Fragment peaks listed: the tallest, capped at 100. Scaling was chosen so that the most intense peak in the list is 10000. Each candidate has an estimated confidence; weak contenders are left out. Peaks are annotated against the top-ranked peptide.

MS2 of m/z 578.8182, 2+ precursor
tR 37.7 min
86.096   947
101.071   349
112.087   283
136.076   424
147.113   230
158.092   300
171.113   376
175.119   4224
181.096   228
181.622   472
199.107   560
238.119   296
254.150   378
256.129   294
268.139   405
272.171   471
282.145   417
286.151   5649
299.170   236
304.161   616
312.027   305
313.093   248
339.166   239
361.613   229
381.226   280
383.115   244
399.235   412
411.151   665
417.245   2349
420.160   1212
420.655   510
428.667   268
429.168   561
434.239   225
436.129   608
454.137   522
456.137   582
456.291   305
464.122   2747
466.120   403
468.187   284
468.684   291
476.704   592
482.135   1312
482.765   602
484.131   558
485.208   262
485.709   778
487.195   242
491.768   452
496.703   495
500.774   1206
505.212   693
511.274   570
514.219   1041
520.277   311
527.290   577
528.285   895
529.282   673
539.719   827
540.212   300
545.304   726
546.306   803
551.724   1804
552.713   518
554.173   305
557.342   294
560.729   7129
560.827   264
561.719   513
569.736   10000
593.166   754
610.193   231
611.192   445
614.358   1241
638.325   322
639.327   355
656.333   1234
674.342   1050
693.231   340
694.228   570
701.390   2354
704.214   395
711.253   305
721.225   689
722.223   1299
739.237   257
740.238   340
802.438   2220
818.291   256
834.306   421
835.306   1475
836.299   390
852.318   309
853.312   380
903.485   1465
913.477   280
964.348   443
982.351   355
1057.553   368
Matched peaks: immonium L/I = 86.096 | immonium R-17 = 112.087 | y1-17 = 158.092 | y1 = 175.119 | internal GPT-18 = 238.119 | b3 = 254.150 | internal GPT = 256.129 | y2 = 272.171 | y6-17^2+ = 299.170 | y4 = 456.291 | y10-18^2+ = 491.768 | y10^2+ = 500.774 | y11-18^2+ = 520.277 | y11^2+ = 529.282 | y5 = 557.342 | y6 = 614.358 | y7 = 701.390 | y8 = 802.438 | y9 = 903.485 | y11 = 1057.553
Rank 1: VGPTTSGTALPR
Estimated probability: 99%
Runners-up: none found
Theoretical neutral mass: 1155.6248 Da
Mass error: -2.5 ppm
Explained intensity: 21%
Cleavages seen: 10 of 11
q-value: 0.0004
Cleavage: one end was not made by the enzyme

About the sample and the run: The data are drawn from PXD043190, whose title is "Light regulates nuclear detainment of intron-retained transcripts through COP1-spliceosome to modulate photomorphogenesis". Taxon: Arabidopsis thaliana. The sample: genotype: DCS2 overexpression (YFP tag); treatment: immunoprecipitation bait DCS2 (YFP tag). Digest: trypsin. Spectra were acquired by HCD fragmentation; the instrument was Orbitrap Fusion.